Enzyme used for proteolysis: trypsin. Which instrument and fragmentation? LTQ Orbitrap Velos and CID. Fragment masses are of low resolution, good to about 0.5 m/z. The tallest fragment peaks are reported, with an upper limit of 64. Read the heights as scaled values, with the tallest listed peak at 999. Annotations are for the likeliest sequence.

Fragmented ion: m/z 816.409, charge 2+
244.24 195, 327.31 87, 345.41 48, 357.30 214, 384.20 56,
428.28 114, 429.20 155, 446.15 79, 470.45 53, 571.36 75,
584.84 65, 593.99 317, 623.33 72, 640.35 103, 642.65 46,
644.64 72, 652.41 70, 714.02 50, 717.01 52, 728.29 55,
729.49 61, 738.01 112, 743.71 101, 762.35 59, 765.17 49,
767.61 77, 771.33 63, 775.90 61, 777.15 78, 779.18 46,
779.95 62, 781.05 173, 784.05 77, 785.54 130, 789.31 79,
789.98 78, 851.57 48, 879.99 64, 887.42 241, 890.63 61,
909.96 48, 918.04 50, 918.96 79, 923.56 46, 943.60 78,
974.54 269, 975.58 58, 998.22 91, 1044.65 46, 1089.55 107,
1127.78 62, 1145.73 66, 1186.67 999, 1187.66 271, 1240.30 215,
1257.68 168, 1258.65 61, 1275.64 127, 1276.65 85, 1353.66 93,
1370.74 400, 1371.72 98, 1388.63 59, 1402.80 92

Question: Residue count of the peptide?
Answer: Peptide length = 15 residues.

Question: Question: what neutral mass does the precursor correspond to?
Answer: 1630.803 Da, from (m/z − 1.00728) × 2.

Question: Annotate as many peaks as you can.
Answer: 244.24 [y2 +PK], 357.30 [y3 +L], 470.45 [y4 +I], 571.36 [y5 +T], 887.42 [y8 +STQ], 974.54 [y9 +S], 1089.55 [y10 +D], 1186.67 [y11 +P], 593.99 [y11²⁺], 1402.80 [y13 +DT], 446.15 [b4], 1275.64 [b12], 1388.63 [b13 +L], 327.31 [b3-H2O], 428.28 [b4-H2O], 429.20 [b4-NH3], 640.35 [b6-H2O], 728.29 [b7-NH3], 1257.68 [b12-H2O], 1370.74 [b13-H2O], 975.58 [y9+i], 1187.66 [y11+i], 1276.65 [b12+i], 1371.72 [b13-H2O+i]

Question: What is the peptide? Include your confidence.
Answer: QTDTPDSSTQTILPK
Confidence: 0.99

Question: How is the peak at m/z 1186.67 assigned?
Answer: mz=1186.67; ion=y11; description=the last 11 residues (PDSSTQTILPK), charge 1+